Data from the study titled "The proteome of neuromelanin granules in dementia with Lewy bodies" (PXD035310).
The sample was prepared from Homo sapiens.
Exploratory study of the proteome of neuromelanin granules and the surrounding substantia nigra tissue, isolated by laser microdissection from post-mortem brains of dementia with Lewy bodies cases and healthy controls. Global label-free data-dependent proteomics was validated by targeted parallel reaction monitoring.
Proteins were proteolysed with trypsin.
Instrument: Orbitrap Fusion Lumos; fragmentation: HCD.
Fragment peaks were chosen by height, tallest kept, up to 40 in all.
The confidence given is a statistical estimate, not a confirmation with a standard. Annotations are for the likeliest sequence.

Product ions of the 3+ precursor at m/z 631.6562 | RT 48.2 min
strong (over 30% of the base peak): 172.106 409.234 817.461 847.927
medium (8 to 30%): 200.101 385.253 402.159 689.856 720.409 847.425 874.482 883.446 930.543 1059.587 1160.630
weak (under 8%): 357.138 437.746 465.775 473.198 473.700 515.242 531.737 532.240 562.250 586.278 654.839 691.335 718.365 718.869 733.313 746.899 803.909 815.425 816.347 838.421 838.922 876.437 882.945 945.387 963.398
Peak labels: {"385.25": "y3", "720.41": "y6", "817.46": "y7", "409.23": "y7++", "930.54": "y8", "465.78": "y8++", "1059.59": "y9", "1160.63": "y10", "689.86": "y12++", "803.91": "y14++", "847.43": "y15++", "882.95": "y16++", "200.10": "b2", "402.16": "b4", "515.24": "b5", "586.28": "b6", "733.31": "b7", "963.40": "b9", "815.43": "y15-CH4SO++", "838.42": "y15-H2O++", "816.35": "b8-H2O", "945.39": "b9-H2O", "172.11": "a2", "838.92": "y15-H2O++ M+1", "847.93": "y15++ M+1", "883.45": "y16++ M+1"}
Candidate peptides:
1. [Carbamidomethyl]-AASDIAM[Oxidation]TELPPTHPIR, 80%